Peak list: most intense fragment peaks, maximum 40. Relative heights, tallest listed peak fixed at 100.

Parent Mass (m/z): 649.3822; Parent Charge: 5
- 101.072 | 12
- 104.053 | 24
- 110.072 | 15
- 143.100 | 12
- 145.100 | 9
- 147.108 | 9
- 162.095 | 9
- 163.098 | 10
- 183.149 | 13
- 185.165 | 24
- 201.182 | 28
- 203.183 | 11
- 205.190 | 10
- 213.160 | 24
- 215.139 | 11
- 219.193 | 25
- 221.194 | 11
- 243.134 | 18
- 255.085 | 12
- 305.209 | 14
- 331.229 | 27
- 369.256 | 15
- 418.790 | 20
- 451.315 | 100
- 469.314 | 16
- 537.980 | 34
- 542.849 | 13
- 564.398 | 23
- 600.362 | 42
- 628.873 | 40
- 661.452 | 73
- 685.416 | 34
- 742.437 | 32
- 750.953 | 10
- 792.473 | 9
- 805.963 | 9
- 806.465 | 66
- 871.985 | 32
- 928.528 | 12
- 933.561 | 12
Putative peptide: (+304.21)-K(+304.21)VTFN(+0.98)GLNQMIVIELGTNPLK(+304.21)
Match confidence: 0.99
Modified residues: an iTRAQ 8-plex tag on the N-terminus, an iTRAQ 8-plex tag on K1, deamidation on N5 and an iTRAQ 8-plex tag on K21 | Chemical formula: C126[13C]21H248N35[15N]3O40S | Theoretical neutral mass: 3241.8876 Da | Precursor error: -4.0 ppm | Cleavages seen: 15 of 20 | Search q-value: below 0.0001 | Protein match: Decorin (DCN, P07585) | Species: Homo sapiens
Assigned peaks:
  101.072 imm(Q)
  104.053 imm(M)
  185.165 internal IV-CO
  213.160 internal IV
  215.139 internal IE-CO
  243.134 internal IE
  305.209 cleaved tag
  331.229 y3^2
  369.256 b1^2
  418.790 b2^2
  451.315 y1
  469.314 b3^2
  542.849 b4^2
  564.398 y2
  600.362 b5^2
  628.873 b6^2
  661.452 y3
  685.416 b7^2
  742.437 b8^2
  806.465 b9^2
  871.985 b10^2
  928.528 b11^2
  933.561 y6

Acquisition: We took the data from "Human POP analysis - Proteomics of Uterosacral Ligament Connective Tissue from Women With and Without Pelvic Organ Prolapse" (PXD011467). This one is from Homo sapiens. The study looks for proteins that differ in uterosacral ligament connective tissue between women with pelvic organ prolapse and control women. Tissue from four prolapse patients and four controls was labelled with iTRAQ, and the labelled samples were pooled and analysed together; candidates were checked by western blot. Recorded for this sample: material: uterosacral ligament connective tissue. Cleaved with trypsin. The mass spectrometer used for acquisition was Q Exactive.